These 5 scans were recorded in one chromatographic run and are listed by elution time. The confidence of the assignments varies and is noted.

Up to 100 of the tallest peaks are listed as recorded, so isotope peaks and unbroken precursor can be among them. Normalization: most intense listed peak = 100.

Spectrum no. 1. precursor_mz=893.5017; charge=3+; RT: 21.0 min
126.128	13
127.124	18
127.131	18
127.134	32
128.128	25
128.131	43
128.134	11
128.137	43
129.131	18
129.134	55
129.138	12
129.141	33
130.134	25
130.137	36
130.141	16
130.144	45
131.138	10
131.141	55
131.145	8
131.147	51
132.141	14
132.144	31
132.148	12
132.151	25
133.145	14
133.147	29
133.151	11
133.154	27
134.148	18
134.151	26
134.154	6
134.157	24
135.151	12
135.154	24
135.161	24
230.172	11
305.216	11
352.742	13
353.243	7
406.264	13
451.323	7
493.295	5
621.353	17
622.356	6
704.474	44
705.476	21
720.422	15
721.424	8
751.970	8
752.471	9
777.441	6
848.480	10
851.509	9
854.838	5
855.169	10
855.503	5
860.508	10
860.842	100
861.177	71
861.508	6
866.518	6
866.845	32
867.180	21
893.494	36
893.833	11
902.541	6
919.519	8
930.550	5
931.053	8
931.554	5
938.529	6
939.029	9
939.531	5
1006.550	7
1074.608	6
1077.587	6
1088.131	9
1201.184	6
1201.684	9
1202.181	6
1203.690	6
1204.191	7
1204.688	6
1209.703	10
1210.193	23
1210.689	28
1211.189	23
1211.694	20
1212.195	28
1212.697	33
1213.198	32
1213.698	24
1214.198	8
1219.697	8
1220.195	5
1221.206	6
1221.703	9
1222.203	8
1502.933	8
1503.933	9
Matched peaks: no assignments
Candidate sequences: none found

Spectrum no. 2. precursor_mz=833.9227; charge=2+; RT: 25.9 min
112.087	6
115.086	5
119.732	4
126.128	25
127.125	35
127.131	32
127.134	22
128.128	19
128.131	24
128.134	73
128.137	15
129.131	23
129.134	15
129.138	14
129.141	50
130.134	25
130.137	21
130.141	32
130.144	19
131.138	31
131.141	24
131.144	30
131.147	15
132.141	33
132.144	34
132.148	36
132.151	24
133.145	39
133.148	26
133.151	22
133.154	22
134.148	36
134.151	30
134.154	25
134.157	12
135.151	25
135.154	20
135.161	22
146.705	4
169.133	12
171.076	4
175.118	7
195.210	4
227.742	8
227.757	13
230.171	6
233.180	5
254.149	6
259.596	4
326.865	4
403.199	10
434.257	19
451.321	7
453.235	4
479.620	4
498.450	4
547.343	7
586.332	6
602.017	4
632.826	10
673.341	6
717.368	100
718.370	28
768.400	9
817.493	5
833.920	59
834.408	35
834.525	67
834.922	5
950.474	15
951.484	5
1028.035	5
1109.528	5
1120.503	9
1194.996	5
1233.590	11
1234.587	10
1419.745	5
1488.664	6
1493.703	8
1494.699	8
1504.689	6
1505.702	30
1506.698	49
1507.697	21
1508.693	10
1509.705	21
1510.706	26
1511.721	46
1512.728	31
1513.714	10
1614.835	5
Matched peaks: no assignments
Candidate sequences: unknown

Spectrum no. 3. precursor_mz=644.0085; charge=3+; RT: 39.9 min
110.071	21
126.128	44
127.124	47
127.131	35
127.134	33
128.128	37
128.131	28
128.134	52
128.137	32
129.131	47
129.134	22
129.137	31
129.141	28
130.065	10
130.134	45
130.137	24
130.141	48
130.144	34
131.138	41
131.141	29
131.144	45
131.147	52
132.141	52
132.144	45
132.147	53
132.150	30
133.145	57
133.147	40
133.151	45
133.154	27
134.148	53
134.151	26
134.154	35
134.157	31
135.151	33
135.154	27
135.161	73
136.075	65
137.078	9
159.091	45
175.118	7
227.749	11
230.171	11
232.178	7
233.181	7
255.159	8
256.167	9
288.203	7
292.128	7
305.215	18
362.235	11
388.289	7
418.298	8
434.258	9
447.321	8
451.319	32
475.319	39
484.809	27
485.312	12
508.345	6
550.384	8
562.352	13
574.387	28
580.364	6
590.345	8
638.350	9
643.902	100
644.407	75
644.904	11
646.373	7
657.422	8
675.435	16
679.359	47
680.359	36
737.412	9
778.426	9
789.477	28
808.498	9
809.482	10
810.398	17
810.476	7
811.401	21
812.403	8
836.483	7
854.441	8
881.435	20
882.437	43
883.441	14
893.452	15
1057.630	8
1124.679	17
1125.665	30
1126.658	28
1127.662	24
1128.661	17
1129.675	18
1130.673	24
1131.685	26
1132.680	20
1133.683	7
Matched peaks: no assignments
Candidate sequences: not identified

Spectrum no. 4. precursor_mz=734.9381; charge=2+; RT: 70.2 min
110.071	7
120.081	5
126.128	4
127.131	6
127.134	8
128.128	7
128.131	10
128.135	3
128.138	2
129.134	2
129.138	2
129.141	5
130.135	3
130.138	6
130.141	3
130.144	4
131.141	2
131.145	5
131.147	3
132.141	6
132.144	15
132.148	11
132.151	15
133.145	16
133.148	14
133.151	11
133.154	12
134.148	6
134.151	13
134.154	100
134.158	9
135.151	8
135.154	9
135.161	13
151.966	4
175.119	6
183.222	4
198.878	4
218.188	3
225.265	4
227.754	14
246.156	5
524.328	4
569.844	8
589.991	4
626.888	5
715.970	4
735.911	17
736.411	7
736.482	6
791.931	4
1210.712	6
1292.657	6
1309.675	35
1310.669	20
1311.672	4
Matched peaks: no assignments
Candidate sequences: not identified

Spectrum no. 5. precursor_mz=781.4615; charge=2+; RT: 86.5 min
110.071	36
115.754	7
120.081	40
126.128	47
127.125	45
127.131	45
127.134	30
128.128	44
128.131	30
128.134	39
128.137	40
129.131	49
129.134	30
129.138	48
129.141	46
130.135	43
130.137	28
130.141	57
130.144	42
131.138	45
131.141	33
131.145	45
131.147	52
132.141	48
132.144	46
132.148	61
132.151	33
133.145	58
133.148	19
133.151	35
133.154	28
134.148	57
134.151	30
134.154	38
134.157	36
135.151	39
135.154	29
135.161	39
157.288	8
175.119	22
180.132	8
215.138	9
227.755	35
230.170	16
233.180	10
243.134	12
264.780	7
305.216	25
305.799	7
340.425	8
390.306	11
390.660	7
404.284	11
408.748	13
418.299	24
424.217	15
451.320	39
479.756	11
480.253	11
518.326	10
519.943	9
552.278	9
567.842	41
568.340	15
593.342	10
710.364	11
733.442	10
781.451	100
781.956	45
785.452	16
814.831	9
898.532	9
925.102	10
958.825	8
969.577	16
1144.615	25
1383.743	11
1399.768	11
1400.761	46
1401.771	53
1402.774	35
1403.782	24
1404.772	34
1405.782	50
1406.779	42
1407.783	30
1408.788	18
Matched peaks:
  175.119 y1 +R
  480.253 y4 +TGF
  593.342 y5 +L
  1144.615 y10
  418.299 b1 +[+304.2071]-L
  785.452 b4 +GYF
  898.532 b5 +L
  969.577 b6 +A
  390.306 a1
  781.451 p^2+
  120.081 F immonium
  305.216 cleaved tag
  126.128 reporter
  127.125 reporter
  127.131 reporter
  127.134 reporter
  128.128 reporter
  128.131 reporter
  128.134 reporter
  128.137 reporter
  129.131 reporter
  129.134 reporter
  129.138 reporter
  129.141 reporter
  130.135 reporter
  130.137 reporter
  130.141 reporter
  130.144 reporter
  131.138 reporter
  131.141 reporter
  131.145 reporter
  131.147 reporter
  132.141 reporter
  132.144 reporter
  132.148 reporter
  132.151 reporter
  133.145 reporter
  133.148 reporter
  133.151 reporter
  133.154 reporter
  134.148 reporter
  134.151 reporter
  134.154 reporter
  134.157 reporter
  135.151 reporter
  135.154 reporter
  135.161 reporter
  781.956 p^2+ isotope
Candidate sequences:
1. [+304.2071]-LGYFLALTGFR | 75%

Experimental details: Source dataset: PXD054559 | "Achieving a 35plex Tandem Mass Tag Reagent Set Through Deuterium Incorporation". The material is from Homo sapiens. Sample details: material: cells. Digestion of the proteins employed trypsin. Fragmentation used: HCD.